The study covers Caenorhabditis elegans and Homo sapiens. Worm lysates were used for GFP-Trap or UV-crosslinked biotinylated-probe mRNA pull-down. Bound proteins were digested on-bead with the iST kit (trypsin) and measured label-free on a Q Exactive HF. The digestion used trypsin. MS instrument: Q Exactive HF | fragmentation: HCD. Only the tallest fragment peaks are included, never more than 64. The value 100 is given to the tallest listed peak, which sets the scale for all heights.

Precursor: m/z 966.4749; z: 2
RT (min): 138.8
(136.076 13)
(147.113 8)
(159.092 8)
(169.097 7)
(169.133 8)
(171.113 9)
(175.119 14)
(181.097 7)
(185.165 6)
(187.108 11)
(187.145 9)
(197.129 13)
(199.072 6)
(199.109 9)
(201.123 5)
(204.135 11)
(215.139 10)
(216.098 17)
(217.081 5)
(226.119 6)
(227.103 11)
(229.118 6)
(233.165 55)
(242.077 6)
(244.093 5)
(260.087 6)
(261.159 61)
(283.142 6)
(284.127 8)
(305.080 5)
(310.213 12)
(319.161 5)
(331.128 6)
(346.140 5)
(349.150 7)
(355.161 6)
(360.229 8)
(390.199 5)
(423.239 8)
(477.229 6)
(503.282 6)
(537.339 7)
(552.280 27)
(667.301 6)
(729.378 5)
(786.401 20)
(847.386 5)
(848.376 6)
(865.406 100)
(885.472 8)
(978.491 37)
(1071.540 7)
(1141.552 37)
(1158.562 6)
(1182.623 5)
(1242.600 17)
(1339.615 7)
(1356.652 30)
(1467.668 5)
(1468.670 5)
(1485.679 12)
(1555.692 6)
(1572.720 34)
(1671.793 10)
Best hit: FLVSENTYLPTDETFR, 0.99
Calculated monoisotopic mass: 1930.9313 Da | Precursor error: +2.1 ppm | Intensity explained: 70% | Cleavages seen: 12 of 15 | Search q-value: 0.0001 | Source protein: Sodium/hydrogen exchanger (nhx-4, G5EDU2)
Annotated peaks: 136.076 imm. Y | 169.097 internal VS-H2O | 171.113 internal PT-CO | 175.119 y1+ | 181.097 internal PT-H2O | 187.108 internal VS | 199.072 internal SE-H2O | 199.109 internal PT | 216.098 internal NT | 217.081 internal SE | 233.165 a2+ | 244.093 internal EN | 261.159 b2+ | 360.229 b3+ | 423.239 y3+ | 552.280 y4+ | 667.301 y5+ | 847.386 y7-H2O+ | 848.376 y7-NH3+ | 865.406 y7+ | 978.491 y8+ | 1141.552 y9+ | 1242.600 y10+ | 1339.615 y11-NH3+ | 1356.652 y11+ | 1467.668 y12-H2O+ | 1468.670 y12-NH3+ | 1485.679 y12+ | 1555.692 y13-NH3+ | 1572.720 y13+ | 1671.793 y14+